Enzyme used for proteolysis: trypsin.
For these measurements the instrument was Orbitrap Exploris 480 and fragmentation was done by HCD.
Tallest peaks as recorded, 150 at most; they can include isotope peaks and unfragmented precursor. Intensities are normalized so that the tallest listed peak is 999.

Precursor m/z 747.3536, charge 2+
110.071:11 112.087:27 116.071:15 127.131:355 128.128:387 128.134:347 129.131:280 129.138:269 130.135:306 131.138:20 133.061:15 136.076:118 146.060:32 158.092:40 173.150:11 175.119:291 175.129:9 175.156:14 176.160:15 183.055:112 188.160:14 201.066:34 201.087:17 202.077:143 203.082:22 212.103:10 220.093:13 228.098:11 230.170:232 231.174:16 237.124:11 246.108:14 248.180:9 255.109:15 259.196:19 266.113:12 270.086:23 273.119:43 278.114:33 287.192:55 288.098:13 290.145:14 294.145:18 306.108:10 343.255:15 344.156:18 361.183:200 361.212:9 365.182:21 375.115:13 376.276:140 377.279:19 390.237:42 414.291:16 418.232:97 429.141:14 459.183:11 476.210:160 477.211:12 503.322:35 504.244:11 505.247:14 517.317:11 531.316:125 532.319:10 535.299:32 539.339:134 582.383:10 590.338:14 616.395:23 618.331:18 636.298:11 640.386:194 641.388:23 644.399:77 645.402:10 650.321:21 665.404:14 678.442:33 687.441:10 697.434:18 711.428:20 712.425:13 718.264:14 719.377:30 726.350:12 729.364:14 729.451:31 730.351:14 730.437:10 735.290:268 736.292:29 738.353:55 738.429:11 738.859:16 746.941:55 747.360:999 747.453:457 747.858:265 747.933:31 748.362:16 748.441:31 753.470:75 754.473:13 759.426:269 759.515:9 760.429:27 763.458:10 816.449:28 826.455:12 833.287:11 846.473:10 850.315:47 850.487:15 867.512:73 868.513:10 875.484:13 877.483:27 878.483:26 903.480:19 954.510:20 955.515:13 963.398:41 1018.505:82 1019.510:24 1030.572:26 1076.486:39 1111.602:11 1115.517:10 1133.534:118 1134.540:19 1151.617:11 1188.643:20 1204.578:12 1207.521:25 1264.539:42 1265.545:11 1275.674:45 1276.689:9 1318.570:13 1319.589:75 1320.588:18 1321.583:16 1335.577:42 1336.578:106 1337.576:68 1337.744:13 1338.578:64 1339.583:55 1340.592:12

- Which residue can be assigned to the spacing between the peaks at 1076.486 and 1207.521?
  They sit 131.035 apart, and that matches methionine (M) (residue mass 131.040).

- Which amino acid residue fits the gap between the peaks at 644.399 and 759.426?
  That is a gap of 115.027, so it matches aspartate (D) (residue mass 115.027).

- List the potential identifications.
  (tmt)-GMLLDGSDDADR, probability 0.90

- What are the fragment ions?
  175.119 is y1, 290.145 is y2, 361.183 is y3, 476.210 is y4, 735.290 is y7, 850.315 is y8, 963.398 is y9, 1076.486 is y10, 1207.521 is y11, 287.192 is b1, 418.232 is b2, 531.316 is b3, 644.399 is b4, 759.426 is b5, 816.449 is b6, 903.480 is b7, 1018.505 is b8, 1133.534 is b9, 1204.578 is b10, 1319.589 is b11, 158.092 is y1-NH3, 273.119 is y2-NH3, 344.156 is y3-NH3, 459.183 is y4-NH3, 718.264 is y7-NH3, 833.287 is y8-NH3, 1115.517 is b9-H2O, 259.196 is a1, 390.237 is a2, 503.322 is a3, 875.484 is a7, 738.353 is precursor-H2O^2+, 747.360 is precursor^2+, 375.115 is internal DGSD, 112.087 is Imm-R-NH3, 230.170 is whole tag, 127.131 is reporter, 128.128 is reporter, 128.134 is reporter, 129.131 is reporter, 129.138 is reporter, 130.135 is reporter, 131.138 is reporter, 231.174 is whole tag M+1, 477.211 is y4 M+1, 532.319 is b3 M+1, 645.402 is b4 M+1, 736.292 is y7 M+1, 738.859 is precursor-H2O^2+ M+1, 747.858 is precursor^2+ M+1, 748.362 is precursor^2+ M+2, 760.429 is b5 M+1, 1019.510 is b8 M+1, 1134.540 is b9 M+1, 1320.588 is b11 M+1, 1321.583 is b11 M+2

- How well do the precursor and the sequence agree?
  The calculated value is m/z 747.3588, and the resulting error is -7.0 ppm.